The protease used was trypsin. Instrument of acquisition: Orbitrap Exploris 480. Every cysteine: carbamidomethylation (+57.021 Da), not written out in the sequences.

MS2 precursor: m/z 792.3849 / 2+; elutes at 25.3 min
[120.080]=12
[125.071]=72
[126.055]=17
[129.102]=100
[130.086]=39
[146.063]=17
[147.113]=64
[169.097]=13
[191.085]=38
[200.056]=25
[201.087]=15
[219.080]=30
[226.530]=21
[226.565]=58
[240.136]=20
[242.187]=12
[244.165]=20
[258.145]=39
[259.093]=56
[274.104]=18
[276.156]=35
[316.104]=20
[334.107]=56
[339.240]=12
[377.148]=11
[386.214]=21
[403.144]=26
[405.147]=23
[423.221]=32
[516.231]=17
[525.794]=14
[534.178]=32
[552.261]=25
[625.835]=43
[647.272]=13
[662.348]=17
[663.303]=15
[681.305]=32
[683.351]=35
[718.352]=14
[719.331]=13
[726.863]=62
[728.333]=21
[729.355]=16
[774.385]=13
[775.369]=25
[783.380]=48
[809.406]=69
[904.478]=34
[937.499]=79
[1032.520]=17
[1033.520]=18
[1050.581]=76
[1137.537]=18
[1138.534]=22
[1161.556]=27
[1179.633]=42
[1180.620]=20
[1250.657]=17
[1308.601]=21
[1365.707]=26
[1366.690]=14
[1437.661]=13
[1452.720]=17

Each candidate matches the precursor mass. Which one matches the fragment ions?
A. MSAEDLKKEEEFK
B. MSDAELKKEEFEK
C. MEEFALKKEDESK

B. Matches (b and y ions) = 20 for A, 27 for B and 6 for C.

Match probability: 99%
Marked peaks: [(129.102, "y1-H2O"), (937.499, "y7"), (1050.581, "y8"), (809.406, "y6"), (147.113, "y1"), (726.863, "y12^2"), (259.093, "EE internal"), (334.107, "b3"), (783.380, "prec-H2O^2"), (625.835, "y10^2"), (1179.633, "y9"), (258.145, "y2-H2O"), (130.086, "y1-NH3"), (191.085, "a2"), (683.351, "y11^2"), (276.156, "y2"), (681.305, "y5"), (534.178, "b5"), (423.221, "y3"), (219.080, "b2"), (1161.556, "b10"), (1365.707, "y11"), (403.144, "SDAE internal"), (552.261, "y4"), (775.369, "b7"), (405.147, "b4"), (1308.601, "b11"), (1033.520, "b9 M+1"), (274.104, "SDA internal"), (1250.657, "y10"), (1032.520, "b9"), (1452.720, "y12"), (201.087, "AE internal"), (663.303, "y5-H2O"), (525.794, "y8^2"), (718.352, "y12-NH3^2"), (647.272, "b6"), (1437.661, "b12"), (719.331, "b12^2"), (120.080, "imm. F"), (242.187, "LK internal"), (377.148, "a4")]